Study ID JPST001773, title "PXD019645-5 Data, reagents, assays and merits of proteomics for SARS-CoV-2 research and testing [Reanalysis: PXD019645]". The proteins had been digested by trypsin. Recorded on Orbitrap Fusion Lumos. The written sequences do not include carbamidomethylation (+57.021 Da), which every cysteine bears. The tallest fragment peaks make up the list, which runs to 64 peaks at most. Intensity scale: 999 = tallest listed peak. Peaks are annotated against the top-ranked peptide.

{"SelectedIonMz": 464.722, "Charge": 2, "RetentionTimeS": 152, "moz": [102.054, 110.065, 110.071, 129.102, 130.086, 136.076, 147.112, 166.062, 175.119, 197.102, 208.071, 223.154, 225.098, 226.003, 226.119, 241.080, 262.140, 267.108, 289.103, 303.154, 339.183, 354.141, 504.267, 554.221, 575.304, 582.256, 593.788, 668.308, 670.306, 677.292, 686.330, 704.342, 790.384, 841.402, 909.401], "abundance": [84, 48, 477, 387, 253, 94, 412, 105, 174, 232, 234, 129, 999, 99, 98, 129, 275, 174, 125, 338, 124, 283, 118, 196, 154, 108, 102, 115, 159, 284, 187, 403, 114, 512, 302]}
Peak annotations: 102.054 = imm E; 110.071 = imm H; 129.102 = y1-H2O; 130.086 = y1-NH3; 147.112 = y1; 197.102 = a2; 225.098 = b2; 262.140 = y2; 267.108 = int(HE); 354.141 = b3; 504.267 = y4; 554.221 = b5; 575.304 = y5; 686.330 = y6-H2O; 704.342 = y6; 841.402 = y7
Best hit: SHEAELDK (prob. 99%)
Molecular formula: C38H61N11O16; Calculated monoisotopic mass: 927.4298 Da; Matched intensity: 64%; Cleavages seen: 7 of 7; Observed mass: 927.429 Da; Order not fixed by the main ion series: none